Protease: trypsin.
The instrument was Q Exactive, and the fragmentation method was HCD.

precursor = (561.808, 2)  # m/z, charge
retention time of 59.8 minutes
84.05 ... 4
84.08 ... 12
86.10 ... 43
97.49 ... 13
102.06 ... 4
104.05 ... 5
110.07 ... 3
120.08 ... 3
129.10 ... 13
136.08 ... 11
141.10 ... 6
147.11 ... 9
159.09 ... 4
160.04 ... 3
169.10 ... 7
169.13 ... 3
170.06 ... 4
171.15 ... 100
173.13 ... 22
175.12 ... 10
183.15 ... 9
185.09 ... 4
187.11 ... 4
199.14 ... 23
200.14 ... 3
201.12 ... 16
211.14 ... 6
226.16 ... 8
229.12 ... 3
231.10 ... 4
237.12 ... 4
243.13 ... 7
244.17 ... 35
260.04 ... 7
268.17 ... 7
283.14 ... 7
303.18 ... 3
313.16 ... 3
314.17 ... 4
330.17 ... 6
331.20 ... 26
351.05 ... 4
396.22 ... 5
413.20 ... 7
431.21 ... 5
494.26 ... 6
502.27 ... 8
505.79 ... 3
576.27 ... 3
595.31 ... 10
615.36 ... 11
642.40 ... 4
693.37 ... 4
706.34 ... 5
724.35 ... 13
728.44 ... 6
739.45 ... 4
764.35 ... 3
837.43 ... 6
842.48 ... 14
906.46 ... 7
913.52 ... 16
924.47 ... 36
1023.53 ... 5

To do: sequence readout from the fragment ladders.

The neutral mass of the precursor (m/z 561.808, 2+) is 1121.601 Da.

Start at 19.018 (water plus a proton) and follow the y series from the C-terminus:
y1 147.11: +128.09 = K
y2 244.17: +97.06 = P
y3 331.20: +87.03 = S
y4 494.26: +163.06 = Y
y5 595.31: +101.05 = T
y6 724.35: +129.04 = E
y7 837.43: +113.08 = L/I
y8 924.47: +87.04 = S
y9 1023.53: +99.06 = V
Whole peptide (MH+) minus the last y ion: 99.08 = V

The peptide assignment is VVSLETYSPK, for which the calculated mass is 1121.597 Da. The steps do not tell L from I, so the letters chosen there are not shown by the ladders.

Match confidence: 99%
Labelled peaks:
| m/z | ion |
|---|---|
| 147.11 | y1 +K |
| 244.17 | y2 +P |
| 331.20 | y3 +S |
| 494.26 | y4 +Y |
| 595.31 | y5 +T |
| 724.35 | y6 +E |
| 837.43 | y7 +L |
| 924.47 | y8 +S |
| 1023.53 | y9 +V |
| 199.14 | b2 +VV |
| 129.10 | y1-H2O |
| 226.16 | y2-H2O |
| 314.17 | y3-NH3 |
| 706.34 | y6-H2O |
| 906.46 | y8-H2O |
| 268.17 | b3-H2O |
| 171.15 | a2 |
| 169.10 | internal VS-H2O |
| 173.13 | internal SL-CO |
| 185.09 | internal SP |
| 187.11 | internal VS |
| 201.12 | internal SL |
| 231.10 | internal ET |
| 243.13 | internal LE |
| 330.17 | internal SLE |
| 431.21 | internal SLET |
| 84.05 | imm E-H2O |
| 84.08 | imm K-NH3 |
| 86.10 | imm L/I |
| 102.06 | imm E |
| 136.08 | imm Y |